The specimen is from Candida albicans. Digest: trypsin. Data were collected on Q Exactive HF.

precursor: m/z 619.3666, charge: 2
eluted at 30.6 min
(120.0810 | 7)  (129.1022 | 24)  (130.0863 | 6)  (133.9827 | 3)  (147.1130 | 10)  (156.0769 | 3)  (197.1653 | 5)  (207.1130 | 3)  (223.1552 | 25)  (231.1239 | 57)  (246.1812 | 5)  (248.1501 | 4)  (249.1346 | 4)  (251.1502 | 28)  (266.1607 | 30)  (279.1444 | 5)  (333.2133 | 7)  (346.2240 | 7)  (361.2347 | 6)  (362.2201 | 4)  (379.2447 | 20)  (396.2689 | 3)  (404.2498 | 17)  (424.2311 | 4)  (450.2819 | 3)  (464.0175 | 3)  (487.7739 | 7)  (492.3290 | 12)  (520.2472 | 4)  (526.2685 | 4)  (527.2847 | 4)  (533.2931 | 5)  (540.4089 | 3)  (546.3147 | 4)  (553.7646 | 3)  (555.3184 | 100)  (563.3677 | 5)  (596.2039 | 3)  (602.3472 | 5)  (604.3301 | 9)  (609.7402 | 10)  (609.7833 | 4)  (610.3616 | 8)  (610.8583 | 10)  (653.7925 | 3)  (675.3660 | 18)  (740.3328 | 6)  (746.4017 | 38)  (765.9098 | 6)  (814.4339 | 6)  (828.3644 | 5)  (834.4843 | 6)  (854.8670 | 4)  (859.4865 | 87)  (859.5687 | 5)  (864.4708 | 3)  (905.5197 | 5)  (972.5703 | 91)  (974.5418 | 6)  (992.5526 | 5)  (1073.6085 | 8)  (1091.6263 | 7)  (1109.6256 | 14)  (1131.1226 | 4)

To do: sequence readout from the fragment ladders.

Precursor (2+) at m/z 619.3666: neutral mass 1236.719 Da.

y-ion ladder, read starting at the C-terminus, from H2O plus a proton (19.018):
y1 147.1130: +128.0952 = K
y2 246.1812: +99.0682 = V
y3 333.2133: +87.0321 = S
y4 404.2498: +71.0365 = A
y5 533.2931: +129.0433 = E
y6 604.3301: +71.0370 = A
y7 675.3660: +71.0359 = A
y8 746.4017: +71.0357 = A
y9 859.4865: +113.0848 = L/I
y10 972.5703: +113.0838 = L/I
y11 1109.6256: +137.0553 = H
Intact peptide (MH+) less the final y ion: 128.10 = K

b series, read from the N-terminus, starting from a proton (1.007):
b2 266.1607: +265.1534 = a gap that fits H + K (order open)
b3 379.2447: +113.0840 = L/I
b4 492.3290: +113.0843 = L/I
b5 563.3677: +71.0387 = A
b? 834.4843: +271.1166 = a gap that fits D + R (order open)
b? 905.5197: +71.0354 = A
b? 992.5526: +87.0329 = S
b? 1091.6263: +99.0737 = V
From: last b ion; to: whole peptide (MH+ - H2O); difference: 128.09 = K

This spectrum was matched to KHILAAAEASVK, which has a computed mass of 1236.719 Da. Caveat: nothing in these steps tells L from I.

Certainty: confident
Fragment matches:
129.1022	y1-H2O
130.0863	y1-NH3
147.1130	y1
223.1552	int. HI-CO
246.1812	y2
248.1501	b2-H2O
249.1346	b2-NH3
251.1502	int. HI
266.1607	b2
333.2133	y3
361.2347	b3-H2O
362.2201	b3-NH3
379.2447	b3
404.2498	y4
487.7739	b10-H2O++
492.3290	b4
533.2931	y5
546.3147	b11++
555.3184	y11++
563.3677	b5
604.3301	y6
610.3616	precursor-H2O++
610.8583	precursor-NH3++
675.3660	y7
746.4017	y8
834.4843	b8
859.4865	y9
905.5197	b9
972.5703	y10
974.5418	b10-H2O
992.5526	b10
1073.6085	b11-H2O
1091.6263	b11
1109.6256	y11